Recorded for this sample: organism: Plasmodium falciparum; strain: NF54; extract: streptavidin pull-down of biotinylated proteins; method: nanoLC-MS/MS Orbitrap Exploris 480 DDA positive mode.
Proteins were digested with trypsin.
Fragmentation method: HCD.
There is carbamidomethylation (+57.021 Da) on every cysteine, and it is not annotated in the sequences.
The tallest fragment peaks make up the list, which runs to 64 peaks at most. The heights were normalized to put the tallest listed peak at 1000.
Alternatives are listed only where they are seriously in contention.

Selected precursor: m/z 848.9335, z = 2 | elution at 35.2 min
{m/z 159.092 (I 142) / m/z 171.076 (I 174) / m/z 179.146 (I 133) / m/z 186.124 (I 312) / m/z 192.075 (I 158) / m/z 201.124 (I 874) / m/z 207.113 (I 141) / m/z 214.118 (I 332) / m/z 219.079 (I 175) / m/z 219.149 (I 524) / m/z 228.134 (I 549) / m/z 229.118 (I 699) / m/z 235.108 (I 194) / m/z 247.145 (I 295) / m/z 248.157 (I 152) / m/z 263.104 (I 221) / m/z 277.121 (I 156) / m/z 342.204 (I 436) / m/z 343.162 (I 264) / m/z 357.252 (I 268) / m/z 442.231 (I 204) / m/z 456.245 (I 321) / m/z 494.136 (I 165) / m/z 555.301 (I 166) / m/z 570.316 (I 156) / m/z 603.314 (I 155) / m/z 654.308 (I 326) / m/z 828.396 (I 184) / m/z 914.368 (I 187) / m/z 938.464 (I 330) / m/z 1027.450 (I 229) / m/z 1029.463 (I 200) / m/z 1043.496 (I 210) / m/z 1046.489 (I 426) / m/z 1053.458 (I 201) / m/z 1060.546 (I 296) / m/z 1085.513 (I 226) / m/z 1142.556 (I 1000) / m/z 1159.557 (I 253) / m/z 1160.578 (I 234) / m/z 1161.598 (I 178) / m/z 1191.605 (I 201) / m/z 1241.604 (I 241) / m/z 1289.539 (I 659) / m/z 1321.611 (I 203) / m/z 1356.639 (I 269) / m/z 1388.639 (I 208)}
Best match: DIINVGFGNLSYEQK
Confidence: high, 99%
Chemical formula: C76H117N19O25 | Theoretical neutral mass: 1695.8468 Da | Cleavages seen: 7 of 14 | Precursor neutral mass: 1695.852 Da
Assignments: 201.124 -> a(2) | 229.118 -> b(2) | 342.204 -> b(3) | 456.245 -> b(4) | 654.308 -> y(5) | 938.464 -> y(8) | 1085.513 -> y(9) | 1142.556 -> y(10) | 1241.604 -> y(11)
Looks chimeric with: DMSTLHDNLFDVISNNQNENVK, 3+, precursor 849.73. Ions: 603.314 -> y(5) | 914.368 -> b(8) | 1027.450 -> b(9) | 1046.489 -> y(9) | 1289.539 -> b(11)